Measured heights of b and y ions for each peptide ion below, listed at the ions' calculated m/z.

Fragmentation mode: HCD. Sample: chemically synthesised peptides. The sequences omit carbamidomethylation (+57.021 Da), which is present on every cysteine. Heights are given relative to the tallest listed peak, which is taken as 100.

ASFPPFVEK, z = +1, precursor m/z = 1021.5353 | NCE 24
- (716.398 100) [y6]
- (746.387 31) [b7]
- (863.466 22) [y7]
- (875.430 18) [b8]
- (619.345 8) [y5]
- (647.319 5) [b6]
- (950.498 4) [y8]

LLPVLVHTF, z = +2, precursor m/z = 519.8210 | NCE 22
- (406.737 100) [y7++]
- (812.466 26) [y7]
- (227.175 11) [b2]
- (616.345 3) [y5]
- (463.279 2) [y8++]
- (404.193 2) [y3]
- (503.261 1) [y4]
- (715.414 1) [y6]
- (267.134 1) [y2]
- (166.086 1) [y1]
- (536.381 1) [b5]
- (423.297 1) [b4]
- (925.551 1) [y8]
- (772.508 1) [b7]
- (635.449 1) [b6]
- (324.228 1) [b3]

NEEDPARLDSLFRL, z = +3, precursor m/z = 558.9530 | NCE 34
- (594.348 100) [y10++]
- (716.383 20) [y12++]
- (651.862 16) [y11++]
- (635.388 9) [y5]
- (244.093 9) [b2]
- (545.822 5) [y9++]
- (435.271 5) [y3]
- (780.904 4) [y13++]
- (750.414 2) [y6]
- (510.303 2) [y8++]
- (548.355 2) [y4]
- (373.135 2) [b3]
- (863.499 2) [y7]
- (288.203 1) [y2]
- (132.102 1) [y1]
- (488.162 1) [b4]
- (274.681 1) [y4++]
- (218.139 1) [y3++]
- (318.197 1) [y5++]
- (463.222 1) [b8++]

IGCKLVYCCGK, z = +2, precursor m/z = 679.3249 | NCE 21
- (687.259 100) [y5]
- (671.391 68) [b6]
- (899.411 68) [y7]
- (594.272 55) [y9++]
- (786.327 54) [y6]
- (622.783 48) [y10++]
- (331.143 36) [b3]
- (524.196 32) [y4]
- (572.323 32) [b5]
- (834.454 18) [b7]
- (459.238 18) [b4]
- (1154.516 12) [b9]
- (147.113 8) [y1]
- (204.134 7) [y2]

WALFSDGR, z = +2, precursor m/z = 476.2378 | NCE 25
- (694.352 100) [y6]
- (258.124 57) [b2]
- (581.268 56) [y5]
- (765.389 41) [y7]
- (434.199 19) [y4]
- (232.140 16) [y2]
- (371.208 12) [b3]
- (347.167 5) [y3]
- (347.680 4) [y6++]
- (518.276 1) [b4]
- (175.119 1) [y1]
- (720.335 1) [b6]

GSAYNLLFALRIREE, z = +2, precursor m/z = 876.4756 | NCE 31
- (802.949 100) [b14++]
- (738.428 93) [b13++]
- (546.288 49) [y4]
- (606.288 45) [b6]
- (768.930 30) [y12++]
- (433.204 30) [y3]
- (1033.579 29) [y8]
- (630.377 26) [y10++]
- (804.449 24) [y13++]
- (493.204 22) [b5]
- (1146.663 21) [y9]
- (379.161 19) [b4]
- (886.510 18) [y7]
- (687.399 17) [y11++]
- (719.372 17) [b7]
- (1206.663 17) [b11]
- (573.835 17) [y9++]
- (216.098 16) [b3]
- (847.965 16) [y14++]
- (815.473 11) [y6]
- (517.293 9) [y8++]
- (937.478 9) [b9]
- (443.759 8) [y7++]
- (866.441 8) [b8]
- (145.061 8) [b2]
- (1373.790 8) [y11]
- (660.377 6) [b12++]
- (277.103 6) [y2]
- (148.060 5) [y1]

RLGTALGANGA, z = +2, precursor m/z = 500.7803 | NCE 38
- (669.404 100) [b7]
- (499.299 71) [b5]
- (740.441 48) [b8]
- (612.383 42) [b6]
- (147.076 40) [y2]
- (854.484 20) [b9]
- (456.257 16) [b10++]
- (261.119 13) [y3]
- (428.262 10) [b4]
- (335.206 5) [b7++]
- (306.695 3) [b6++]
- (327.214 2) [b3]

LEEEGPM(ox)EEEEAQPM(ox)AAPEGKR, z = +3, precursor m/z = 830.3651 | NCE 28
- (486.750 100) [y9++]
- (972.493 66) [y9]
- (243.134 58) [b2]
- (586.331 39) [y5]
- (994.938 34) [y18++]
- (1123.981 25) [y20++]
- (966.427 20) [y17++]
- (372.177 18) [b3]
- (1059.459 15) [y19++]
- (728.405 14) [y7]
- (657.368 13) [y6]
- (501.219 12) [b4]
- (175.119 10) [y1]
- (844.383 8) [y15++]
- (360.235 7) [y3]
- (1188.502 7) [y21++]
- (558.241 6) [b5]
- (1517.595 5) [b13]
- (715.341 5) [y13++]
- (293.669 5) [y5++]
- (1100.552 5) [y10]
- (779.862 5) [y14++]
- (802.329 5) [b7]
- (875.440 4) [y8]
- (1389.536 4) [b12]
- (1318.499 4) [b11]
- (917.901 3) [y16++]
- (329.188 3) [y6++]

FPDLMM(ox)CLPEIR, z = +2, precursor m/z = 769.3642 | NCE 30
- (695.830 100) [y11++]
- (514.298 97) [y4]
- (787.413 55) [y6]
- (1065.489 53) [y8]
- (934.448 53) [y7]
- (360.155 53) [b3]
- (288.203 50) [y2]
- (1293.600 37) [y10]
- (1178.573 26) [y9]
- (175.119 24) [y1]
- (473.239 23) [b4]
- (627.382 18) [y5]
- (245.128 14) [b2]
- (604.280 12) [b5]
- (1024.430 9) [b8]
- (1250.525 4) [b10]
- (911.346 4) [b7]
- (533.248 3) [y8++]
- (1390.653 3) [y11]
- (467.728 3) [y7++]
- (417.246 3) [y3]

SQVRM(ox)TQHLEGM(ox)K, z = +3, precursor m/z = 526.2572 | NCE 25
- (492.738 100) [b8++]
- (715.829 97) [b12++]
- (613.801 61) [b10++]
- (365.681 55) [y6++]
- (593.296 49) [y5]
- (549.280 48) [b9++]
- (847.409 43) [b7]
- (681.337 41) [y11++]
- (216.098 37) [b2]
- (147.113 35) [y1]
- (730.355 33) [y6]
- (642.312 33) [b11++]
- (351.170 31) [y3]

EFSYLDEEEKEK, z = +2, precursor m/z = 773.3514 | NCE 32
- (906.405 100) [y7]
- (1019.489 78) [y8]
- (1269.584 58) [y10]
- (791.378 37) [y6]
- (1182.552 29) [y9]
- (277.118 28) [b2]
- (404.250 27) [y3]
- (635.296 22) [y10++]
- (533.293 22) [y4]
- (662.336 20) [y5]
- (276.155 15) [y2]
- (147.113 15) [y1]
- (591.780 14) [y9++]
- (364.150 14) [b3]
- (510.248 11) [y8++]
- (708.830 9) [y11++]
- (453.706 2) [y7++]